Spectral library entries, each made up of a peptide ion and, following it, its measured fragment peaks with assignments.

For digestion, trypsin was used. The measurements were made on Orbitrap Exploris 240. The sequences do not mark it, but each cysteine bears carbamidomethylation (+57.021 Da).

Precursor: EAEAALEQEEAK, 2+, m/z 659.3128
110.287:0.13
129.102:0.21 y1-H2O
129.197:0.11
130.050:0.23
155.081:0.40
173.092:0.42 a2
183.077:0.41 b2-H2O
201.087:0.50 b2
214.798:0.14
216.152:0.13
218.150:0.14 y2
272.124:0.32 internal AEA
284.123:0.18
286.313:0.14
293.749:0.13
312.119:0.69 b3-H2O
330.130:0.12 b3
337.149:0.12
383.157:0.77 b4-H2O
405.486:0.15
420.699:0.15
454.194:0.18 b5-H2O
460.113:0.28
476.239:0.18 y4
604.293:0.33 y5
630.681:0.14
692.565:0.70
733.335:0.85 y6
846.421:1.00 y7
917.455:0.98 y8
988.490:0.55 y9
1117.532:0.16 y10
1285.166:0.15
Confidence in the match: almost certain, 99%